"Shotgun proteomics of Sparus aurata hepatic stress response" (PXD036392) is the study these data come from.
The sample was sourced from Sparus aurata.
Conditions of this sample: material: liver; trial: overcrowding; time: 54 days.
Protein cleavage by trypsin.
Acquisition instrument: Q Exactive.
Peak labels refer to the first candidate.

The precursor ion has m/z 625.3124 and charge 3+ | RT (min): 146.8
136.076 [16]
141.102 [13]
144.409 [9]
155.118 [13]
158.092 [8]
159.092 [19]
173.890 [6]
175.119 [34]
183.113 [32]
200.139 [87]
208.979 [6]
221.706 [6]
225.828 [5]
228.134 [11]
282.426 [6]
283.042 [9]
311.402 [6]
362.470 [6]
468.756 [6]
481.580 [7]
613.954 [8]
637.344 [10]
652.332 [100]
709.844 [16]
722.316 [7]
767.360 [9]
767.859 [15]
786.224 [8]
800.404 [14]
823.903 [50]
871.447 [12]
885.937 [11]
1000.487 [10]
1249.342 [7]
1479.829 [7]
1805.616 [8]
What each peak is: imm Y 136.08, y1-NH3+ 158.09, imm W 159.09, y1+ 175.12, a2+ 200.14, b2+ 228.13, y4+ 637.34, y9++ 652.33, y10++ 709.84, y11++ 767.36, y11++ isotope 767.86, y5+ 800.40, y12++ 823.90, y6+ 871.45, y7+ 1000.49
First choice: NILDDFREAYYWLR (0.99)
Elemental formula: C88H124N22O24; Backbone bonds with an ion: 9 of 13; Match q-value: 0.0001; Protein's organism: Sparus aurata; Observed mass: 1872.915 Da; Order not shown by the fragments: N1-I2, F6-R7, Y11-L13